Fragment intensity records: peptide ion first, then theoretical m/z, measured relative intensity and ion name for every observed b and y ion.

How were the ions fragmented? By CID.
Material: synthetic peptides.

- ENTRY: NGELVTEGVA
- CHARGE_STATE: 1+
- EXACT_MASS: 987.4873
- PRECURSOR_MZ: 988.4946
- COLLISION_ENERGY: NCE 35
[476.235,1.0] [y5],
[513.267,4.0] [b5],
[614.314,2.0] [b6],
[743.357,13.0] [b7],
[800.378,8.0] [b8],
[899.447,100.0] [b9]

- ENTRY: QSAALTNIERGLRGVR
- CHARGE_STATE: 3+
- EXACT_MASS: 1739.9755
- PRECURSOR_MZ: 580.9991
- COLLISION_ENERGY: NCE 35
[407.262,84.6] [y7(2+)],
[571.302,15.4] [b11(2+)],
[572.304,15.4] [b6],
[627.844,76.9] [b12(2+)],
[635.871,38.5] [y11(2+)],
[692.413,38.5] [y12(2+)],
[727.931,53.9] [y13(2+)],
[763.450,100.0] [y14(2+)],
[783.939,15.4] [b15(2+)],
[806.966,46.1] [y15(2+)]

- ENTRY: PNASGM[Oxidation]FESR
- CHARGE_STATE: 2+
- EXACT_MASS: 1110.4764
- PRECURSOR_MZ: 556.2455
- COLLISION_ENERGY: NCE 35
[175.119,4.0] [y1],
[212.103,55.0] [b2],
[262.151,61.0] [y2],
[283.140,40.0] [b3],
[370.172,15.0] [b4],
[371.663,3.0] [y6(2+)],
[391.194,22.0] [y3],
[415.179,3.0] [y7(2+)],
[427.194,3.0] [b5],
[450.698,3.0] [y8(2+)],
[507.719,8.0] [y9(2+)],
[538.262,48.0] [y4],
[574.229,3.0] [b6],
[685.297,12.0] [y5],
[721.297,3.0] [b7],
[742.319,59.0] [y6],
[829.351,83.0] [y7],
[850.340,24.0] [b8],
[900.388,100.0] [y8],
[937.372,1.0] [b9],
[1014.431,27.0] [y9]

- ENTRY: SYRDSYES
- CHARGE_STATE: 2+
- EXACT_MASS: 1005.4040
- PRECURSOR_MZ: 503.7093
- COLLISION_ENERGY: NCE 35
[235.092,4.0] [y2],
[251.103,2.0] [b2],
[386.667,2.0] [b6(2+)],
[398.156,3.0] [y3],
[407.204,5.0] [b3],
[451.188,100.0] [b7(2+)],
[460.193,2.0] [y7(2+)],
[485.188,14.0] [y4],
[522.231,1.0] [b4],
[600.215,2.0] [y5],
[609.263,4.0] [b5],
[756.316,4.0] [y6],
[772.326,20.0] [b6],
[901.369,26.0] [b7]

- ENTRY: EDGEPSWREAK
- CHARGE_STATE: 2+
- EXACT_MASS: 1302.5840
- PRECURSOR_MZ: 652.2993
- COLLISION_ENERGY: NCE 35
[218.150,8.5] [y2],
[431.141,5.1] [b4],
[437.233,37.3] [y7(2+)],
[503.294,3.4] [y4],
[530.265,100.0] [y9(2+)],
[579.247,3.4] [b10(2+)],
[587.778,15.3] [y10(2+)],
[689.373,3.4] [y5],
[776.405,3.4] [y6],
[873.458,67.8] [y7],
[957.406,1.7] [b8],
[1059.522,1.7] [y9],
[1086.449,16.9] [b9],
[1157.486,8.5] [b10]

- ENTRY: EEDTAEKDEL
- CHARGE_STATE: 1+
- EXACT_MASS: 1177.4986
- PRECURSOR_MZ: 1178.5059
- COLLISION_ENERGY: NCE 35
[504.266,32.0] [y4],
[546.204,6.0] [b5],
[633.309,23.0] [y5],
[675.247,21.0] [b6],
[704.346,13.0] [y6],
[803.342,10.0] [b7],
[805.394,42.0] [y7],
[918.369,63.0] [b8],
[920.421,27.0] [y8],
[1047.411,100.0] [b9],
[1049.463,13.0] [y9]

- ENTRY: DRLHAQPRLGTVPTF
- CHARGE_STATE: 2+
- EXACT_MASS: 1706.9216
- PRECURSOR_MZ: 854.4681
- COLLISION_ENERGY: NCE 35
[364.187,6.0] [y3],
[385.219,1.0] [b3],
[487.768,1.0] [b8(2+)],
[522.278,1.0] [b4],
[544.310,1.0] [b9(2+)],
[593.315,3.0] [b5],
[623.344,1.0] [b11(2+)],
[662.362,3.0] [y12(2+)],
[672.878,5.0] [b12(2+)],
[718.904,1.0] [y13(2+)],
[721.374,6.0] [b6],
[771.929,15.0] [b14(2+)],
[796.955,100.0] [y14(2+)],
[818.427,3.0] [b7],
[987.562,7.0] [y9],
[1115.621,2.0] [y10],
[1186.658,4.0] [y11],
[1323.717,2.0] [y12],
[1344.750,2.0] [b12],
[1436.801,4.0] [y13]

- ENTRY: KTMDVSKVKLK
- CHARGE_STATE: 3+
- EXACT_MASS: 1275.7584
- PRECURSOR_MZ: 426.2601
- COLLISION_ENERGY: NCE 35
[351.747,4.9] [y6(2+)],
[388.292,17.1] [y3],
[401.281,41.5] [y7(2+)],
[458.795,9.8] [y8(2+)],
[476.217,14.6] [b4],
[487.360,7.3] [y4],
[509.292,2.4] [b9(2+)],
[524.315,9.8] [y9(2+)],
[565.834,43.9] [b10(2+)],
[575.286,100.0] [b5]